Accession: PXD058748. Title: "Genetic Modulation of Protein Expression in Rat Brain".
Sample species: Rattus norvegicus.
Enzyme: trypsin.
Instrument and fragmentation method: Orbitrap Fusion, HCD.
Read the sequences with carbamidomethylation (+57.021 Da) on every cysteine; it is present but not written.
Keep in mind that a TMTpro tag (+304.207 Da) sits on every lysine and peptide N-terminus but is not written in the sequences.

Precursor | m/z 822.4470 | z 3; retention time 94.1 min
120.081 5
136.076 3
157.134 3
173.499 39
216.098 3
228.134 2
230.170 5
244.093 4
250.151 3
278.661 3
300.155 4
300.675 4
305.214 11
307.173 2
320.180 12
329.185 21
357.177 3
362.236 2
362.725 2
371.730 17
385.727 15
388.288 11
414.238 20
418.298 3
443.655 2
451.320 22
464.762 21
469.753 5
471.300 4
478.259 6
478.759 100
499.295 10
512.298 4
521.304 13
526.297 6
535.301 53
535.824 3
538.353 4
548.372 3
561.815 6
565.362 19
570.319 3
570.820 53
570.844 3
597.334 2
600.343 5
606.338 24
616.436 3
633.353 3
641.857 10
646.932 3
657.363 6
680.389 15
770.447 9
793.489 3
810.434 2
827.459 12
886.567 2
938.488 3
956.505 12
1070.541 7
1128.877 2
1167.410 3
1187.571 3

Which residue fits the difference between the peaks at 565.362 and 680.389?
Subtraction gives 115.027, which matches the residue mass of aspartate (D) (115.027).

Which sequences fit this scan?
GHTGIGELAAALNEFDNK
P(correct): 99%

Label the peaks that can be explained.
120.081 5 imm F
136.076 3 n/a
157.134 3 n/a
173.499 39 n/a
216.098 3 internal-NE-CO
228.134 2 internal-LN
230.170 5 n/a
244.093 4 internal-NE
250.151 3 b2++
278.661 3 n/a
300.155 4 internal-IGE
300.675 4 b3++
305.214 11 whole tag
307.173 2 n/a
320.180 12 b4-H2O++
329.185 21 b4++
357.177 3 internal-LNE
362.236 2 b1
362.725 2 n/a
371.730 17 n/a
385.727 15 b5++
388.288 11 n/a
414.238 20 b6++
418.298 3 n/a
443.655 2 n/a
451.320 22 y1
464.762 21 n/a
469.753 5 b7-H2O++
471.300 4 a2
478.259 6 n/a
478.759 100 b7++
499.295 10 b2
512.298 4 n/a
521.304 13 n/a
526.297 6 b8-H2O++
535.301 53 b8++
535.824 3 n/a
538.353 4 n/a
548.372 3 n/a
561.815 6 b9-H2O++
565.362 19 y2
570.319 3 n/a
570.820 53 b9++
570.844 3 n/a
597.334 2 b10-H2O++
600.343 5 b3
606.338 24 b10++
616.436 3 n/a
633.353 3 n/a
641.857 10 b11++
646.932 3 n/a
657.363 6 b4
680.389 15 y3
770.447 9 b5
793.489 3 n/a
810.434 2 y4-NH3
827.459 12 n/a
886.567 2 n/a
938.488 3 n/a
956.505 12 b7
1070.541 7 y6
1128.877 2 n/a
1167.410 3 n/a
1187.571 3 n/a

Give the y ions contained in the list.
y1, y2, y3 and y6.